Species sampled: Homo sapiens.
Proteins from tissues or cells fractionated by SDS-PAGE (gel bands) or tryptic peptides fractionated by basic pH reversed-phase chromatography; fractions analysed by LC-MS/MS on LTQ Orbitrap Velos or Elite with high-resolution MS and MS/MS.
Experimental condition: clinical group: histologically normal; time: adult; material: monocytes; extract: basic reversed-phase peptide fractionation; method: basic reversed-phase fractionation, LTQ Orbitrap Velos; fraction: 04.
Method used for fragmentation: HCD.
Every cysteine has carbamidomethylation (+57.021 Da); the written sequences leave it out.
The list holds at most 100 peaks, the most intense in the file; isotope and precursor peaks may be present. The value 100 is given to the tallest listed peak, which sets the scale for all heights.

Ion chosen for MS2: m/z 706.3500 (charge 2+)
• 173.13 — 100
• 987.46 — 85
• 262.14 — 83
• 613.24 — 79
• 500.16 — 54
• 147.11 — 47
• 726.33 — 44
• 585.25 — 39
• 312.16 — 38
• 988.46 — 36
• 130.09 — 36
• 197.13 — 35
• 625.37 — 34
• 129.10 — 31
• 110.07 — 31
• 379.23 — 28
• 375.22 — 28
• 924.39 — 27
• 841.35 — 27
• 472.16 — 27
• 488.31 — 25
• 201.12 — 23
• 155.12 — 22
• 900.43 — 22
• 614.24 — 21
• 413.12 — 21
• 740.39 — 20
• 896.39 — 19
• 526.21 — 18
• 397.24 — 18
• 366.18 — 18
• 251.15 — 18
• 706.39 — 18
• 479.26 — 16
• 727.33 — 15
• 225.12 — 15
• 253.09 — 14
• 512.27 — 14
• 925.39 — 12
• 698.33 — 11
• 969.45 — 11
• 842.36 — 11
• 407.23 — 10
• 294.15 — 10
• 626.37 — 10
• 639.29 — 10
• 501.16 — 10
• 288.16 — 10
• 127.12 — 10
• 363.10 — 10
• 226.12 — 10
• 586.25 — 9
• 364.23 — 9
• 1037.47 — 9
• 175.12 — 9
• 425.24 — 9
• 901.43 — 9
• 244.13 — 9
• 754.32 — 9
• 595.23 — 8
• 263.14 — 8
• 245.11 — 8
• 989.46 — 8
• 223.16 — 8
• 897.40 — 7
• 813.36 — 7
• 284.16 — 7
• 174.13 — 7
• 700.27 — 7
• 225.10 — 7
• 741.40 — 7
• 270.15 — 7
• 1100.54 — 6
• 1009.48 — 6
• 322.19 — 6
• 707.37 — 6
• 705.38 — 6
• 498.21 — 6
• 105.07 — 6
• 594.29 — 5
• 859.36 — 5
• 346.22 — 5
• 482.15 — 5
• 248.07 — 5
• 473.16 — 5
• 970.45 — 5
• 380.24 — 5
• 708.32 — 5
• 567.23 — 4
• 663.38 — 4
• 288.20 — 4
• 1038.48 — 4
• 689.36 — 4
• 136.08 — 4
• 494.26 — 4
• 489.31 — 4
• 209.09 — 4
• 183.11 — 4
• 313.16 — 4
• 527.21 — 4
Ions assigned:
147.11,y1+ +K
262.14,y2+ +D
375.22,y3+ +I
488.31,y4+ +L
625.37,y5+ +H
740.39,y6+ +D
900.43,y7+ +C
987.46,y8+ +S
1100.54,y9+ +I
594.29,y10++ +S
225.12,b2+ +[-17.0265]-QL
312.16,b3+ +S
425.24,b4+ +I
512.27,b5+ +S
924.39,b8+ +CDH
1037.47,b9+ +L
129.10,y1-H2O+
130.09,y1-NH3+
244.13,y2-H2O+
245.11,y2-NH3+
969.45,y8-H2O+
294.15,b3-H2O+
407.23,b4-H2O+
494.26,b5-H2O+
197.13,a2+
284.16,a3+
397.24,a4+
896.39,a8+
1009.48,a9+
173.13,int. LS-CO
183.11,int. LS-H2O
201.12,int. LS
223.16,int. HL-CO
225.10,int. DH-CO
248.07,int. SC
251.15,int. HL
253.09,int. DH
270.15,int. SIS-H2O
288.16,int. SIS
363.10,int. SCD
364.23,int. HLI
366.18,int. DHL
413.12,int. CDH
479.26,int. DHLI
500.16,int. SCDH
526.21,int. CDHL
110.07,imm(H)
174.13,int. LS-CO 13C
263.14,y2+ 13C
313.16,b3+ 13C
489.31,y4+ 13C
501.16,int. SCDH 13C
527.21,int. CDHL 13C
626.37,y5+ 13C
741.40,y6+ 13C
897.40,a8+ 13C
901.43,y7+ 13C
925.39,b8+ 13C
970.45,y8-H2O+ 13C
988.46,y8+ 13C
989.46,y8+ 13C2
1038.48,b9+ 13C
Proposed peptide: [-17.0265]-QLSISCDHLIDK
Probability: 0.99
Mods: cyclisation to pyroglutamate on the N-terminus | Monoisotopic mass: 1410.6813 Da | Error: +2.9 ppm | Intensity explained: 70% | From protein: Copine-1 (CPNE1, Q99829) | Location: 9-20 | Protein's organism: Homo sapiens | Order not shown by the fragments: Q1-L2